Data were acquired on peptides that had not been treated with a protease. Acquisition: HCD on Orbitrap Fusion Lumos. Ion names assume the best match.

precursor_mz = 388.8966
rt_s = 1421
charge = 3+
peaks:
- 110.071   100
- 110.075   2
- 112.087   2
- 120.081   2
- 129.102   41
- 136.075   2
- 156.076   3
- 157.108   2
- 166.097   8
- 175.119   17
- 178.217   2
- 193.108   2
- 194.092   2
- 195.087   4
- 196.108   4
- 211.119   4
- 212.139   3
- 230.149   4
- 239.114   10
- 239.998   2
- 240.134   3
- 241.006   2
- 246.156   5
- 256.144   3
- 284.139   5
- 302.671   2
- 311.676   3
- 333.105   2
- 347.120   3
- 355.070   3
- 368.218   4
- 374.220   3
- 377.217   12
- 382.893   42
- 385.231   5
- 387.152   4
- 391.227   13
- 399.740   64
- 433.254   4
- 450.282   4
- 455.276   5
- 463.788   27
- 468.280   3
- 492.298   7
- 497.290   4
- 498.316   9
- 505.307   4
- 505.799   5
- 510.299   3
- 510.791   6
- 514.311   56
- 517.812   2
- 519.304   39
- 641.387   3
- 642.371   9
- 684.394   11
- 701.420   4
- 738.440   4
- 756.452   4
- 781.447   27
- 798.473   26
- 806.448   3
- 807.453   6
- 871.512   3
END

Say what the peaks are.
y1: 175.119
y2: 246.156
y5: 701.420
y6: 798.473
y6²⁺: 399.740
y7²⁺: 463.788
y8²⁺: 514.311
b2: 239.114
y1-H2O: 157.108
y3-NH3: 385.231
y4-NH3: 498.316
y5-NH3: 684.394
y6-NH3: 781.447
y6-NH3²⁺: 391.227
y7-NH3²⁺: 455.276
y8-H2O²⁺: 505.307
y8-NH3²⁺: 505.799
a2: 211.119
precursor-H2O³⁺: 382.893
internal-TK-H2O: 212.139
internal-TK: 230.149
internal-PW-CO: 256.144
internal-PW: 284.139
Imm-H: 110.071
Imm-R-NH3: 112.087

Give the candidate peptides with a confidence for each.
HTKPWIRAR
Certainty: firm
Alternative assignments: none close

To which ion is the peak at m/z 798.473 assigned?
m/z 798.473 is identified as y6, representing the last 6 residues (PWIRAR), charge 1+.

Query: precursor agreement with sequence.
The deviation from the calculated m/z of 388.8965 is +0.3 ppm.

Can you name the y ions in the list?
y1, y2, y5, y6, y7 and y8.